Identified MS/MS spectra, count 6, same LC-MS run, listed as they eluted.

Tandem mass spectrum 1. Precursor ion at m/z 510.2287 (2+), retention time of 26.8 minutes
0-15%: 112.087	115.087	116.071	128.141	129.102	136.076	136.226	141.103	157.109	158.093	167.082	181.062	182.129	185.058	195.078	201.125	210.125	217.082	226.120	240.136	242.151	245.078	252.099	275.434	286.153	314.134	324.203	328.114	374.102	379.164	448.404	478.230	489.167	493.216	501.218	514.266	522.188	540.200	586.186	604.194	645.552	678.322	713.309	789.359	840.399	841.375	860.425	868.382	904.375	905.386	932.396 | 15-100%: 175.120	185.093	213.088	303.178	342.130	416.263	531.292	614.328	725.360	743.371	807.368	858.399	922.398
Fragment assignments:
112.087: imm R-NH3
157.109: y1-H2O
158.093: y1-NH3
175.120: y1
185.093: a2
195.078: b2-H2O
213.088: b2
217.082: DE-CO internal
242.151: IQ internal
245.078: DE internal
286.153: y2-NH3
303.178: y2
314.134: a3
342.130: b3
416.263: y3
478.230: precursor-CH4SO 2+
489.167: b4
501.218: precursor-H2O 2+
514.266: y4-NH3
531.292: y4
586.186: b5-H2O
604.194: b5
614.328: y5-CH4SO
678.322: y5
743.371: y6-CH4SO
789.359: y6-H2O
807.368: y6
858.399: y7-CH4SO
922.398: y7
ID: PDEM[Oxidation]DIQR 99%
Backbone bonds with an ion: 7 of 7

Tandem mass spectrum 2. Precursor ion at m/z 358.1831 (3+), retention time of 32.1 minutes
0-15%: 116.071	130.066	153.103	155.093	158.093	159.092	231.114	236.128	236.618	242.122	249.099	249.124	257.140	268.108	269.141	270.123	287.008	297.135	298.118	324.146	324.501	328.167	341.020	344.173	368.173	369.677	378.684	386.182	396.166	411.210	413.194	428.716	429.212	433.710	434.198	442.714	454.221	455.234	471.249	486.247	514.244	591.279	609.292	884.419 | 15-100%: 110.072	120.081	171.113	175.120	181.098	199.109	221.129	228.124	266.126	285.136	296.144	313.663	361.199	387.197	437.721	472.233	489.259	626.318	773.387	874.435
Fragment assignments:
110.072: imm H
120.081: imm F
158.093: y1-NH3
159.092: imm W
171.113: a2
175.120: y1
181.098: b2-H2O
199.109: b2
221.129: TF-CO internal
231.114: TF-H2O internal
236.618: y3-NH3 2+
249.124: TF internal
257.140: FH-CO internal
266.126: HQ internal
285.136: FH internal
313.663: y4 2+
324.501: y7 3+
344.173: y2-NH3
361.199: y2
368.173: TFH-H2O internal
378.684: y5-NH3 2+
386.182: TFH internal
387.197: y5 2+
413.194: FHQ internal
428.716: y6-H2O 2+
429.212: b4-H2O
437.721: y6 2+
471.249: y3-H2O
472.233: y3-NH3
486.247: y7 2+
489.259: y3
514.244: TFHQ internal
609.292: y4-NH3
626.318: y4
773.387: y5
874.435: y6
ID: TPTFHQWR 99%
Backbone bonds with an ion: 7 of 7

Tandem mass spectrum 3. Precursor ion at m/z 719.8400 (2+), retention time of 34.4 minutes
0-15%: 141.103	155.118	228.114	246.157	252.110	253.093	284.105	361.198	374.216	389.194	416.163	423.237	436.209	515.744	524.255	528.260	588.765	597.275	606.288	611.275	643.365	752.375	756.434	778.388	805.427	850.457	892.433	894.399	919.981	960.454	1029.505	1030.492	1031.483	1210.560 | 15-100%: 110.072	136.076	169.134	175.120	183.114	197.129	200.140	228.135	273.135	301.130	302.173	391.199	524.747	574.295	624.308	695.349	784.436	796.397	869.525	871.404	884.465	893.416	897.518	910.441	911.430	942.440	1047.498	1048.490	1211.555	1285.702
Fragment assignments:
110.072: imm H
136.076: imm Y
175.120: y1
200.140: a2
228.135: b2
253.093: HN[Deamidated] internal
273.135: YH-CO internal
301.130: YH internal
391.199: b3
423.237: y3
515.744: y9-H2O 2+
524.747: y9 2+
528.260: b4
597.275: y10-H2O 2+
606.288: y10 2+
624.308: y5
695.349: y6
778.388: y7-H2O
796.397: y7
893.416: y8-H2O
894.399: y8-NH3
911.430: y8
1030.492: y9-H2O
1048.490: y9
1211.555: y10
ID: NIYHN[Deamidated]TASNTFR 99%
Backbone bonds with an ion: 8 of 11

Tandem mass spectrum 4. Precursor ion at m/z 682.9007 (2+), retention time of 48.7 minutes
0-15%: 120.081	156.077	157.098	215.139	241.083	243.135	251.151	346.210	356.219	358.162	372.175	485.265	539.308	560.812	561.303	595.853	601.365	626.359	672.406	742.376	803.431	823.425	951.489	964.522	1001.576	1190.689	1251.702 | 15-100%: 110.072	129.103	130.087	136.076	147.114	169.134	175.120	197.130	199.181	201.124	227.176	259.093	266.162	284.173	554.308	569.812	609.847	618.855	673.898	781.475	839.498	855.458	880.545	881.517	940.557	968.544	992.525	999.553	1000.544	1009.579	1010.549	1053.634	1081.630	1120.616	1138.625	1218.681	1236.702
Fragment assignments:
110.072: imm H
129.103: y1-H2O
130.087: y1-NH3
147.114: y1
199.181: a2
215.139: LE-CO internal
227.176: b2
241.083: EE-H2O internal
243.135: LE internal
251.151: LH internal
259.093: EE internal
266.162: y2-H2O
284.173: y2
356.219: b3
358.162: EEV internal
372.175: LEE internal
485.265: b4
560.812: y9-H2O 2+
561.303: y9-NH3 2+
569.812: y9 2+
609.847: b10 2+
626.359: y10 2+
673.898: precursor-H2O 2+
781.475: y6
839.498: b7
880.545: y7
968.544: b8
1009.579: y8
1053.634: a9
1081.630: b9
1120.616: y9-H2O
1138.625: y9
1190.689: a10
1218.681: b10
1251.702: y10
ID: ILEEVVRELHK 99%
Backbone bonds with an ion: 9 of 10

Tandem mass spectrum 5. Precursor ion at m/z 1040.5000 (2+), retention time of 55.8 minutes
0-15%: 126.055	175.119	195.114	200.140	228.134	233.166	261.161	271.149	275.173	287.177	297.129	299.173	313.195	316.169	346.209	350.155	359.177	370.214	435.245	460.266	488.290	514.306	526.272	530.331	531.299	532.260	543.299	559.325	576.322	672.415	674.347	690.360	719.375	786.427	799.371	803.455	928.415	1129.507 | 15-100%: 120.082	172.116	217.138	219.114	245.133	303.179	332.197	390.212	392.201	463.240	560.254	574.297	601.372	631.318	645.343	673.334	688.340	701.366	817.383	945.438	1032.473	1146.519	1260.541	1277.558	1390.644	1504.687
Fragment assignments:
120.082: imm F
175.119: y1
200.140: LN-CO internal
217.138: a2
219.114: FA internal
228.134: LN internal
233.166: LF-CO internal
245.133: b2
261.161: LF internal
299.173: ALN internal
303.179: y2
332.197: LFA internal
359.177: NIM internal
390.212: y3
392.201: b3
435.245: a4
463.240: b4
574.297: y5
576.322: b5
631.318: y6
688.340: y7
786.427: b7-NH3
799.371: y8-H2O
803.455: b7
817.383: y8
928.415: y9-NH3
945.438: y9
1032.473: y10
1146.519: y11
1260.541: y12-NH3
1277.558: y12
1390.644: y13
1504.687: y14
ID: MLFALNIMNSQEGGPSSQR 99%
Backbone bonds with an ion: 16 of 18

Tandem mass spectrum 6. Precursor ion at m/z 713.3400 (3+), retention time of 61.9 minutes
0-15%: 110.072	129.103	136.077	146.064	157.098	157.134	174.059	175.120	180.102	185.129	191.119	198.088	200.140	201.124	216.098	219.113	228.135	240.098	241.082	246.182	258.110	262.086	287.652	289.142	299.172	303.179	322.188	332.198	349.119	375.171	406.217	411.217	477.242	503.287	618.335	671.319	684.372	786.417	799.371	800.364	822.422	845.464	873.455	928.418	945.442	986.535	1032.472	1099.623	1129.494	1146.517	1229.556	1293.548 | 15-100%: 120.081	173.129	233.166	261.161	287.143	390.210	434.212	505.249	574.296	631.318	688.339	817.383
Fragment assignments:
120.081: imm F
146.064: a1
157.134: AL-CO internal
174.059: b1
175.120: y1
185.129: AL internal
191.119: FA-CO internal
198.088: SQ-H2O internal
200.140: LN-CO internal
216.098: SQ internal
219.113: FA internal
228.135: LN internal
233.166: LF-CO internal
240.098: QE-H2O internal
258.110: QE internal
261.161: LF internal
262.086: M[Oxidation]N internal
287.143: b2
287.652: y5 2+
299.172: ALN internal
303.179: y2
332.198: LFA internal
349.119: M[Oxidation]NS internal
375.171: NIM[Oxidation] internal
390.210: y3
406.217: a3
434.212: b3
477.242: y4
505.249: b4
574.296: y5
618.335: b5
631.318: y6
671.319: y7-NH3
688.339: y7
799.371: y8-H2O
800.364: y8-NH3
817.383: y8
845.464: b7
928.418: y9-NH3
945.442: y9
1032.472: y10
1129.494: y11-NH3
1146.517: y11
1229.556: y12-CH4SO
1293.548: y12
ID: [Acetyl]-MLFALNIM[Oxidation]NSQEGGPSSQR 99%
Backbone bonds with an ion: 17 of 18

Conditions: The sample comes from Homo sapiens. For these spectra the fragmentation method was HCD.